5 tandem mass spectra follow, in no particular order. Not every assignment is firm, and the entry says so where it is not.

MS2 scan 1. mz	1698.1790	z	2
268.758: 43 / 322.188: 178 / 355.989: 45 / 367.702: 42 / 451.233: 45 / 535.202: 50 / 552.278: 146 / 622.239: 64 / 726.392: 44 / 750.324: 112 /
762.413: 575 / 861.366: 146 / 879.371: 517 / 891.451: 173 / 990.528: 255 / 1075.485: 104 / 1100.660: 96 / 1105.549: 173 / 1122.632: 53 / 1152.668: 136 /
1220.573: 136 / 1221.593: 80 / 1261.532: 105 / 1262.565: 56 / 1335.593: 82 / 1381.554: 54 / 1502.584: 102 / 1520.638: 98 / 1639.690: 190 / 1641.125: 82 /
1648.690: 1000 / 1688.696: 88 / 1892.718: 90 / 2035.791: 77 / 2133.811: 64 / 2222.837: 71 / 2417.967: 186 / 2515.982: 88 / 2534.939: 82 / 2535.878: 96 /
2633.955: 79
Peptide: FEEESKEPVADEEEEDS(ph)DDDVEPITEFR picked at isotope +1
How sure: confident, 99%
Molecular formula: C139H205N32O65P; Protein: Methylosome subunit pICln (CLNS1A, P54105); Species: Homo sapiens; Observed mass: 3394.343 Da (M+1 peak)
Peaks accounted for:
322.188,y2
451.233,y3
552.278,y4
762.413,y6
891.451,y7
990.528,y8
1105.549,y9
1220.573,y10
1335.593,y11
1502.584,y12
2133.811,y17
2515.982,y21
535.202,b4
622.239,b5
750.324,b6
879.371,b7
1075.485,b9
1261.532,b11
1648.690,b14
1892.718,b16
2035.791,y17-H3PO4
2417.967,y21-H3PO4
1381.554,y24-H3PO4^2
861.366,b7-H2O
2534.939,b22-H3PO4
1688.696,prec-H2O^2
1221.593,y10 13C

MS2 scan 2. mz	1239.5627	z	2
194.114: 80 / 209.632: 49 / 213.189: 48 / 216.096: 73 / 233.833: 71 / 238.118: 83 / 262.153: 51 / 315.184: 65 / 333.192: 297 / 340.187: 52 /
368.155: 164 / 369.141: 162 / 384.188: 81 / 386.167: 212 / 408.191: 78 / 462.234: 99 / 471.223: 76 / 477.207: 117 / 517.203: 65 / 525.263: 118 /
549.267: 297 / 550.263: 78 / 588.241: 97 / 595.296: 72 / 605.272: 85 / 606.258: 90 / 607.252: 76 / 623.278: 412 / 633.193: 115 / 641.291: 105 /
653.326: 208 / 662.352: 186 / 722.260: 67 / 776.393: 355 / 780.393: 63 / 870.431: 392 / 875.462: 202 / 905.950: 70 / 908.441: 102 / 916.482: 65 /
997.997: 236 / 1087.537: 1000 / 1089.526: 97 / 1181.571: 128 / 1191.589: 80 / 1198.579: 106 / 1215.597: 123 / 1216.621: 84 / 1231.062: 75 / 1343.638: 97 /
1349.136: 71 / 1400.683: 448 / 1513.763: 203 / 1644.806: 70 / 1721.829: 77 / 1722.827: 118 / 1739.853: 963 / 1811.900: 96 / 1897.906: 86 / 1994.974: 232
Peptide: QSST(ph)PSAPELGQQPDVNISEWK
How sure: tentative, 55%
Close rivals: QSS(ph)TPSAPELGQQPDVNISEWK, doubtful, 35%; QS(ph)STPSAPELGQQPDVNISEWK, doubtful, 10%
Positional isomers that this scan does not fully resolve.
Protein: Phosphorylase b kinase regulatory subunit beta (PHKB, Q93100); Species: Homo sapiens; Observed mass: 2477.111 Da
Peaks accounted for for the leading candidate:
333.192,y2
462.234,y3
549.267,y4
662.352,y5
776.393,y6
875.462,y7
1087.537,y9
1215.597,y10
1400.683,y12
1513.763,y13
1739.853,y15
870.431,y15^2
905.950,y16^2
1897.906,y17
1994.974,y18
997.997,y18^2
216.096,b2
315.184,y2-H2O
1198.579,y10-NH3
1721.829,y15-H2O
1722.827,y15-NH3
386.167,b4-H3PO4
641.291,b7-H3PO4
1231.062,prec-NH3^2
340.187,internal PEL
525.263,internal PELGQ
653.326,internal PELGQQ
550.263,y4 13C

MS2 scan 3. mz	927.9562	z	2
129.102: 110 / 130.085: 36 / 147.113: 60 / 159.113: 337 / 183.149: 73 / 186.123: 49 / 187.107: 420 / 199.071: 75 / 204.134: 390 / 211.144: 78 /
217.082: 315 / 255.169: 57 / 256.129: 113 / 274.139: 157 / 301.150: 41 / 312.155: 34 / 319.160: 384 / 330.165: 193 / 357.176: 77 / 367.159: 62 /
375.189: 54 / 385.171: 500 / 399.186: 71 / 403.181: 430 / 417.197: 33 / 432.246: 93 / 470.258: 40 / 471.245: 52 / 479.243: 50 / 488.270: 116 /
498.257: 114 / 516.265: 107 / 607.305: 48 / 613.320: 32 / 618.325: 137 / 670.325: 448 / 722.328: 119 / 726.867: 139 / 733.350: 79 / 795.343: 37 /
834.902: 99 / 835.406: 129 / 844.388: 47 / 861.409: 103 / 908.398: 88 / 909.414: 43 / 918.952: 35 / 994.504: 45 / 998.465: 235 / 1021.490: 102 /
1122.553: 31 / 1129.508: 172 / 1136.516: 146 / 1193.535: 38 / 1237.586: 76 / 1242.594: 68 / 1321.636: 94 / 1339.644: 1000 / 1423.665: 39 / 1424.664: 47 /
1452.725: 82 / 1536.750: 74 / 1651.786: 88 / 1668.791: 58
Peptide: none found
Observed mass: 1853.898 Da

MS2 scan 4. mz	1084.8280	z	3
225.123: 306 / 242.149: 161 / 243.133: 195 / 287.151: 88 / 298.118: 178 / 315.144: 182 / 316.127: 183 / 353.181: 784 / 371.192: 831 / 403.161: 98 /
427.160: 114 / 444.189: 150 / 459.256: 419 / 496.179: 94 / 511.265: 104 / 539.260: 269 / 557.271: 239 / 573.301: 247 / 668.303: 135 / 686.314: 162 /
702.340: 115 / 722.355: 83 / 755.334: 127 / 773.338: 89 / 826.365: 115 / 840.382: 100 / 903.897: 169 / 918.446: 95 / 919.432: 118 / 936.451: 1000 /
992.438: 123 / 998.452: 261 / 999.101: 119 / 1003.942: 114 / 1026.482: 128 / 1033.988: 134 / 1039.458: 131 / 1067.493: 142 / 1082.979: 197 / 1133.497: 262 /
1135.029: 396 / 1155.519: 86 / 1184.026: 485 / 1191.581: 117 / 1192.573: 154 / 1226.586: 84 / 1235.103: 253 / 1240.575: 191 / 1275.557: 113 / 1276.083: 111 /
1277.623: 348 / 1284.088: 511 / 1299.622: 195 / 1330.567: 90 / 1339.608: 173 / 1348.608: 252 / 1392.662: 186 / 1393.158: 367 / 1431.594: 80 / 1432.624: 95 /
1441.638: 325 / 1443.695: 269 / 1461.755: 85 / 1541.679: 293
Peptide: EIQWESLTTSAAEGAHPS(ph)PLMPHENPASGK
How sure: confident, 99%
Molecular formula: C137H211N38O50PS; Protein: G-protein coupled receptor 143 (GPR143, P51810); Species: Homo sapiens; Observed mass: 3251.462 Da
Peaks accounted for:
459.256,y5
573.301,y6
287.151,y6^2
702.340,y7
936.451,y9
1067.493,y10
1277.623,y12
1541.679,y14
903.897,y17^2
1003.942,y19^2
1039.458,y20^2
1082.979,y21^2
1133.497,y22^2
1184.026,y23^2
1240.575,y24^2
1284.088,y25^2
1348.608,y26^2
1441.638,y27^2
243.133,b2
371.192,b3
557.271,b4
686.314,b5
773.338,b6
1276.083,b23^2
918.446,y9-H2O
919.432,y9-NH3
1443.695,y14-H3PO4
722.355,y14-H3PO4^2
1033.988,y21-H3PO4^2
1135.029,y23-H3PO4^2
1191.581,y24-H3PO4^2
1235.103,y25-H3PO4^2
1275.557,y25-NH3^2
1339.608,y26-H2O^2
1392.662,y27-H3PO4^2
225.123,b2-H2O
353.181,b3-H2O
539.260,b4-H2O
668.303,b5-H2O
755.334,b6-H2O
1299.622,b12-H2O
242.149,internal IQ
298.118,internal WE-H2O
315.144,internal QW
316.127,internal WE
403.161,internal WES
444.189,internal QWE
1393.158,y27-H3PO4^2 13C

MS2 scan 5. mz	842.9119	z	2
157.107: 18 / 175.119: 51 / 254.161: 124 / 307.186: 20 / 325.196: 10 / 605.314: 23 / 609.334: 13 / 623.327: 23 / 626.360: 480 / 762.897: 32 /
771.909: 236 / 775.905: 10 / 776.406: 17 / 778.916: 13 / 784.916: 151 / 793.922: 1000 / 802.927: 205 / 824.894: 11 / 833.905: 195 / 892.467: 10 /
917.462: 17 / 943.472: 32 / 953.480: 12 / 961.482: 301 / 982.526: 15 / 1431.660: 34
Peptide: not identified
Observed mass: 1683.809 Da

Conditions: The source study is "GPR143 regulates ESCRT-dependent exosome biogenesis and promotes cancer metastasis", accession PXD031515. The sample under study is from Homo sapiens. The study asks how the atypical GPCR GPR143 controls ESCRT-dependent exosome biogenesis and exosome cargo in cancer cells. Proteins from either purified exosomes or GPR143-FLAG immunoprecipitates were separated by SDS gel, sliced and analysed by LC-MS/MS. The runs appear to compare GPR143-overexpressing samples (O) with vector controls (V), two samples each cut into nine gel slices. Tandem mass spectra were obtained on Q Exactive.